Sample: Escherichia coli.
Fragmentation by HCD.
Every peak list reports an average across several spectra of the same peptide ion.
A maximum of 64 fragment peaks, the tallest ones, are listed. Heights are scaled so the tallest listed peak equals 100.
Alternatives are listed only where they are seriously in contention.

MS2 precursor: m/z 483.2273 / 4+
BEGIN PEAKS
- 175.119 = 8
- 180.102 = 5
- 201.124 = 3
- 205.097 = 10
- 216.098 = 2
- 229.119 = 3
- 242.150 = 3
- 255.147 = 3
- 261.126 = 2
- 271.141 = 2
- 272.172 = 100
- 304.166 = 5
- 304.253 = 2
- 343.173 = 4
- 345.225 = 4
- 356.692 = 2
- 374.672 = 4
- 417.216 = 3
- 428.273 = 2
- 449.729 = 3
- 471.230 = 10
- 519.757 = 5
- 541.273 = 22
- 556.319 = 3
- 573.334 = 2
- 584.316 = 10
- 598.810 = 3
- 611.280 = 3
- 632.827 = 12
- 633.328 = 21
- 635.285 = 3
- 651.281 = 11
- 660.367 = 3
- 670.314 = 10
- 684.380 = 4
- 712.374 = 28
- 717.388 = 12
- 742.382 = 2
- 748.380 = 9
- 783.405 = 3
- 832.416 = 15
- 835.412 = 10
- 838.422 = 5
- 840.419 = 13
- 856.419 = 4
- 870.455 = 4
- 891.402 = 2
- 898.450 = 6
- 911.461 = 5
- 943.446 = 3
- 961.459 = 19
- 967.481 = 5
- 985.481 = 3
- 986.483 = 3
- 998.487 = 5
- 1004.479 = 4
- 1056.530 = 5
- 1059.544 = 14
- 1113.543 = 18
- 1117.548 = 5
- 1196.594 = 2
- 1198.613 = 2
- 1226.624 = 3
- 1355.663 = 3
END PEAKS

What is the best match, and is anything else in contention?
RADQM(+15.99)QWSAGIEPGDPR - 0.85; RADQMQW(+15.99)SAGIEPGDPR - 0.15

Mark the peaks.
y2 = 272.172; y5 = 541.273; y8 = 840.419; y6 = 670.314; b4 = 471.230; y1 = 175.119; y9 = 911.461; y10 = 998.487; b3 = 343.173; y7 = 783.405; y2-NH3 = 255.147; AGI internal = 242.150; y5²⁺ = 271.141; b11-CH4SO = 1196.594; SAG internal = 216.098